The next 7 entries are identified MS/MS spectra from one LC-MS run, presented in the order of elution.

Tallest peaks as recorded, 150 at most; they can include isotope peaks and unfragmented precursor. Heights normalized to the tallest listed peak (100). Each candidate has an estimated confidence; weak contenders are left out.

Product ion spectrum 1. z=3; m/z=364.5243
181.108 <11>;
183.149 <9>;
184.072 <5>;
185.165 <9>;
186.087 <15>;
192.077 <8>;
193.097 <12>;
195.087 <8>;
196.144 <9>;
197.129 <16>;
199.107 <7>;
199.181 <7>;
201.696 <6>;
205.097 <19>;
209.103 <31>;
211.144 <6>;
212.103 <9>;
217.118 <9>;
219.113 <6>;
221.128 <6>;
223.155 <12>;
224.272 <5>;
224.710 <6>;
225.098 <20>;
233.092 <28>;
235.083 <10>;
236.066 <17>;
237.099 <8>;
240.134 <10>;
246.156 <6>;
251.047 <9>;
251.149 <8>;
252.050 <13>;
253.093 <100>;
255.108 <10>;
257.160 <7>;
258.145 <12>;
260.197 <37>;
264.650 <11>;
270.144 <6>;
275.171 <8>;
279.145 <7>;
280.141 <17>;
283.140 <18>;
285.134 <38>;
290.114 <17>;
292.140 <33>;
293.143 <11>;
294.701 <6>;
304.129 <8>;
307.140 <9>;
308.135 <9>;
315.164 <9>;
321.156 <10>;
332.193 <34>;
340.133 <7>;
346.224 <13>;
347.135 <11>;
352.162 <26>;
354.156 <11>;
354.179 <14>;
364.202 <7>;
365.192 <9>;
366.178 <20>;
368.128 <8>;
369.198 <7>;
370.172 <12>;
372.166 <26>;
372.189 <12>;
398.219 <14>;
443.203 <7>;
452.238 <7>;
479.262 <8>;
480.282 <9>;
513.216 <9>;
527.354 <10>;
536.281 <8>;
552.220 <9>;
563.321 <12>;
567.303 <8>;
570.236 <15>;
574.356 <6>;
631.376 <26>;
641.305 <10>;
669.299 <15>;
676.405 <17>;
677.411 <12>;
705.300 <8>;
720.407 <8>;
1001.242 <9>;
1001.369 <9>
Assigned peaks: 240.134 y4++, 257.160 y2-H2O, 258.145 y2-NH3, 275.171 y2, 315.164 y3-NH3, 332.193 y3, 354.156 b3-H2O, 372.166 b3, 443.203 b4, 479.262 y4, 536.281 y5, 720.407 y7
Likeliest peptide: YAHALGFGQK
Probability: 0.90
Other candidates: none
Mass error: -4.5 ppm
Matched intensity: 12%
Source protein: Penicillin-binding protein 3 (ftsI, Q8KGC8)
Neutral mass: 1090.551 Da
Order not shown by the fragments: Y1-H3, Q9-K10

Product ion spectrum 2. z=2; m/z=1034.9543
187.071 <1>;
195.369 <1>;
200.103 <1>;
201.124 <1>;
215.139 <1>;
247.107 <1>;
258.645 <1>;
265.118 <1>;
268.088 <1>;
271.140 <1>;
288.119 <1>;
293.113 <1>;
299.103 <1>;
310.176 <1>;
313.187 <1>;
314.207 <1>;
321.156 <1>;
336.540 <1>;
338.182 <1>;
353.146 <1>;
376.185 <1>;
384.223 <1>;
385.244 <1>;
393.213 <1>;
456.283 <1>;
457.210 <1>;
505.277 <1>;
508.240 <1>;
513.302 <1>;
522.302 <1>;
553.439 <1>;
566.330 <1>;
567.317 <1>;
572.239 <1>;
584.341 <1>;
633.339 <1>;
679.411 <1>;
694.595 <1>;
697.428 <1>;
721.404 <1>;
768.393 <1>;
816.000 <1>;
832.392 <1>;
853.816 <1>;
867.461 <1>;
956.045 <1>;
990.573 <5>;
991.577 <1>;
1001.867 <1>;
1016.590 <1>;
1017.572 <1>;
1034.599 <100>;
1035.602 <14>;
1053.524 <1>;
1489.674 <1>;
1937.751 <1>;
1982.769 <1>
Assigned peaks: 288.119 b3, 310.176 y2, 393.213 y3-CH4SO, 457.210 y3, 508.240 y4-CH4SO, 572.239 y4, 768.393 y6-CH4SO, 832.392 y6, 867.461 y7-CH4SO, 1053.524 y9-CH4SO, 1489.674 y13
Likeliest peptide: TGEYEDGSLGEVFIDM(+15.99)YK
Probability: 0.90
Other candidates: none
Mass error: -2.1 ppm
Matched intensity: 5%
Source protein: Vitamin B12-dependent ribonucleotide reductase (CT0578, Q8KEV4)
Neutral mass: 2067.894 Da
Order not shown by the fragments: T1-E3, Y4-E5, D6-V12, F13-I14, Y17-K18

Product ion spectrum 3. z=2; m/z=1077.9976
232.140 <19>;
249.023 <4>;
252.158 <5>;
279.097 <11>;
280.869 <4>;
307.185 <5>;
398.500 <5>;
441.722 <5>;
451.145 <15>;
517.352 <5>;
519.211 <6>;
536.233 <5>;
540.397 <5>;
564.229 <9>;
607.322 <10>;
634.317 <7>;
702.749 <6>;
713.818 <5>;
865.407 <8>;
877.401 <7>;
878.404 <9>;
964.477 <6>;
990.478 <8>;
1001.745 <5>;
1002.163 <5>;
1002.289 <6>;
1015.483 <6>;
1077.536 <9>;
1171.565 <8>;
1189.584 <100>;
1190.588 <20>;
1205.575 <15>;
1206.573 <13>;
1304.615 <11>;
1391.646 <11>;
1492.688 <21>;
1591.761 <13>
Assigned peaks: 279.097 int(DY), 451.145 b4, 536.233 a5, 564.229 b5, 607.322 y5, 865.407 y7, 964.477 y8, 1171.565 y11-H2O, 1189.584 y11, 1190.588 y11 13C, 1304.615 y12, 1391.646 y13, 1492.688 y14, 1591.761 y15
Likeliest peptide: GDYDIVTSDPGAVEEFGLDR
Probability: 0.90
Other candidates: none
Mass error: +2.5 ppm
Matched intensity: 60%
Source protein: DUF4438 domain-containing protein (CT1979, Q8KB19)
Neutral mass: 2153.981 Da
Order not shown by the fragments: G1-D4, P10-A12, F16-R20

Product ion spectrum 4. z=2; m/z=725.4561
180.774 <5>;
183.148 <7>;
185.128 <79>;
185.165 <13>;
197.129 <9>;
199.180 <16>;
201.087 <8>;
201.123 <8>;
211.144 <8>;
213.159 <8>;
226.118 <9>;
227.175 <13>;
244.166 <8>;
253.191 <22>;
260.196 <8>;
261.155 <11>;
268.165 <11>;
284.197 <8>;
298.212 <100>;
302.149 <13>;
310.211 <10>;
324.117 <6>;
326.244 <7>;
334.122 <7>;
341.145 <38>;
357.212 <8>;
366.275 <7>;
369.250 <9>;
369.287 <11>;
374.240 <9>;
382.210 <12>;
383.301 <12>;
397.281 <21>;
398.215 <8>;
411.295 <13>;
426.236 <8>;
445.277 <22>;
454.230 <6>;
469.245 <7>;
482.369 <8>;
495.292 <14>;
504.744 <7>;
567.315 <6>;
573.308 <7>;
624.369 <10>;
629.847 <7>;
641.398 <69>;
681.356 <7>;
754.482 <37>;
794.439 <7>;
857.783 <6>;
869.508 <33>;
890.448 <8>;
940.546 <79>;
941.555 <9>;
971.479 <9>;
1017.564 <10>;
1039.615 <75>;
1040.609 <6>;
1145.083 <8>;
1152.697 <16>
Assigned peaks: 183.148 int(LP-CO), 185.128 b2, 185.165 int(LV-CO), 197.129 int(PV), 199.180 int(LL-CO), 211.144 int(LP), 213.159 int(LV), 227.175 int(LL), 260.196 y2, 268.165 int(PVA), 284.197 int(LVA), 298.212 b3, 310.211 int(LPV), 326.244 int(LLV), 357.212 y3-NH3, 374.240 y3, 382.210 int(PVAN), 383.301 a4, 397.281 int(ALLV), 411.295 b4, 445.277 y4, 495.292 int(PVANL), 624.369 y6-NH3, 641.398 y6, 754.482 y7, 869.508 y8, 940.546 y9, 941.555 y9 13C, 1039.615 y10, 1152.697 y11
Likeliest peptide: IALLVADLPVANLK
Probability: 0.99
Other candidates: none
Mass error: +0.7 ppm
Matched intensity: 72%
Source protein: Glycosyl transferase family 1 domain-containing protein (CT2204, Q8KAF8)
Neutral mass: 1448.898 Da
Order not shown by the fragments: I1-A2, P9-V10, L13-K14

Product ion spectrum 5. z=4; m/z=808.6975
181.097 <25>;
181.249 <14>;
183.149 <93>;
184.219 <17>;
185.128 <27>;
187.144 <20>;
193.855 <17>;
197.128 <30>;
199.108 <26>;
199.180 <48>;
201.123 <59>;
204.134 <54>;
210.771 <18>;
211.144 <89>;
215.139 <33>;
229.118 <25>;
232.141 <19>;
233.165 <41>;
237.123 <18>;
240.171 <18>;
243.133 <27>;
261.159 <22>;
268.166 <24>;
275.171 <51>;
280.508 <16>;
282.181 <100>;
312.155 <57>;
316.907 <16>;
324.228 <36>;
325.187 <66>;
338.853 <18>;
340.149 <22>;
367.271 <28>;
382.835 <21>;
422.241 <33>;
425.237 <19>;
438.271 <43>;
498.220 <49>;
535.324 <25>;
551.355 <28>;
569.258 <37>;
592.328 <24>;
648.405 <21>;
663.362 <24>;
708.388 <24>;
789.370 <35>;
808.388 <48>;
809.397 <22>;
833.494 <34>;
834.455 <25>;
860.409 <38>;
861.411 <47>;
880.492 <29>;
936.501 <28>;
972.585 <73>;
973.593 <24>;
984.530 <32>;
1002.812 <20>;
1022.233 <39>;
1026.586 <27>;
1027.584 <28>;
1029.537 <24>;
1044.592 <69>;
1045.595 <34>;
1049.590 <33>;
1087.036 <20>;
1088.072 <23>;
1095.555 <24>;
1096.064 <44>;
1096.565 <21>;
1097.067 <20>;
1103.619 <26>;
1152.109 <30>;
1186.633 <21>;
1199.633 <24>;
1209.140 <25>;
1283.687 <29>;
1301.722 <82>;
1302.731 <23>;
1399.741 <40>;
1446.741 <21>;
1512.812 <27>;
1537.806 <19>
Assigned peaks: 204.134 y2, 268.166 y5++, 275.171 y3, 282.181 b3, 324.228 int(PLI), 325.187 int(PVQ), 422.241 y4, 438.271 y8++, 535.324 y5, 551.355 int(PVQII), 648.405 y6, 880.492 b8-H2O, 972.585 y9, 973.593 y9 13C, 1103.619 y10, 1283.687 b23-H2O++, 1301.722 y12, 1302.731 y12 13C
Likeliest peptide: APLIFQDLDRLNAIVNHPTMPVQIIFAGK
Probability: 0.90
Other candidates: none
Mass error: -0.9 ppm
Matched intensity: 28%
Source protein: Glycogen phosphorylase family protein (CT1596, Q8KC30)
Neutral mass: 3230.761 Da
Order not shown by the fragments: A1-L3, I4-H17, P18-T19, V22-Q23, G28-K29
Likely also present: AVYSFLDLAYDVLK [z=2] - 708.388 y6, 936.501 y8, 1049.590 y9, 1446.741 y12

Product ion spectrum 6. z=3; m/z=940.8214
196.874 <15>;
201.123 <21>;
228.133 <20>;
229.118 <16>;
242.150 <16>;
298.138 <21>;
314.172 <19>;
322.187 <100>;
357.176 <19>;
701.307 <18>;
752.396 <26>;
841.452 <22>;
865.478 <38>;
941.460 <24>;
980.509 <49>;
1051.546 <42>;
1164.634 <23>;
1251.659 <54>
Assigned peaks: 201.123 int(LS), 229.118 int(ID), 242.150 b2, 322.187 y2, 357.176 b3, 752.396 y6, 865.478 y7, 980.509 y8, 1051.546 y9, 1164.634 y10, 1251.659 y11
Likeliest peptide: LQDAVIDLEDLSTGVSIADLTLTDFR
Probability: 0.90
Other candidates: none
Mass error: -0.6 ppm
Matched intensity: 75%
Source protein: DNA-dependent ATPase, SNF2 family protein (CT0906, Q8KDY8)
Neutral mass: 2819.442 Da
Order not shown by the fragments: L1-Q2, A4-V15, T21-D24, F25-R26

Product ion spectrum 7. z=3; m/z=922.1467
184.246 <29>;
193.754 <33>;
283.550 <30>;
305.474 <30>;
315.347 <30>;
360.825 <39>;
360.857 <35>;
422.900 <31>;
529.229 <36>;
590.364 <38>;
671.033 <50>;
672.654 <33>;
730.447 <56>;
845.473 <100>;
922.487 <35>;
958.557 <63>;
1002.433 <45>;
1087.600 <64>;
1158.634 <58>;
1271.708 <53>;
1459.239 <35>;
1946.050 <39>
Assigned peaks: 730.447 y6, 845.473 y7, 958.557 y8, 1087.600 y9, 1158.634 y10
Likeliest peptide: EVLDVFGLDQDVYLAELDVTLLER
Probability: 0.90
Other candidates: none
Mass error: -1.3 ppm
Matched intensity: 35%
Source protein: Phenylalanine--tRNA ligase beta subunit (pheT, Q8KEF9)
Neutral mass: 2763.418 Da
Order not shown by the fragments: E1-L14, V19-R24

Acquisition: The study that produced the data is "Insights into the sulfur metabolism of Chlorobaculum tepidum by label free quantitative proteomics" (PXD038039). Sample source (organism): Chlorobaculum tepidum TLS. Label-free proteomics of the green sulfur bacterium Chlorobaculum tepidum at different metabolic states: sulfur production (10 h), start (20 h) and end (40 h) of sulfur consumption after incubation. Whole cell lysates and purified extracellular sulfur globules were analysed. Recorded for this sample: material: whole cell lysate; time: 20 hours post incubation. Digest: trypsin. Fragmentation | HCD.